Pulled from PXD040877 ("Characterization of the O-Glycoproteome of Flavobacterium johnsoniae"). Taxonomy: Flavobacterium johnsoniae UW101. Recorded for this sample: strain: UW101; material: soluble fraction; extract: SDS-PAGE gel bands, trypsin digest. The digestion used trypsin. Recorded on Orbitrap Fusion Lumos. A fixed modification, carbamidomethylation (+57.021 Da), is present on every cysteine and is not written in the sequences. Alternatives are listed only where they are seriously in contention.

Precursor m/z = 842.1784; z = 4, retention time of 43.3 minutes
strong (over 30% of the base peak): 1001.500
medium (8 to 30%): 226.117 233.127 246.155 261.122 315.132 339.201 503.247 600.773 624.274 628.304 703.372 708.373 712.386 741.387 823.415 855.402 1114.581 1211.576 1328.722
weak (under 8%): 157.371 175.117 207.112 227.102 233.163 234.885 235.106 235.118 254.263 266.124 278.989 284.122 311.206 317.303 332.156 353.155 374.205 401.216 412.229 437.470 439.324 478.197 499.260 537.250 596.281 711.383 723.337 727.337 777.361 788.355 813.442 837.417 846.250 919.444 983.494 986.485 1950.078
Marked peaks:
m/z 284.122: int PEG
m/z 339.201: b3-18
m/z 353.155: int SHQ
m/z 374.205: int IPY
m/z 412.229: y3
m/z 499.260: y4
m/z 503.247: int PYIE
m/z 628.304: y5
m/z 703.372: b6
m/z 727.337: int PYIESH
m/z 741.387: y6
m/z 837.417: y15-17^2
m/z 983.494: y8-18
m/z 986.485: b9
m/z 1001.500: y8
m/z 1114.581: y9
m/z 1328.722: y11
Likeliest peptide: IDKAQFPEGISFIDGGTGGFTLIPYIESHQK
Match confidence: 90%
Modified residues: none
Theoretical neutral mass: 3364.6980 Da
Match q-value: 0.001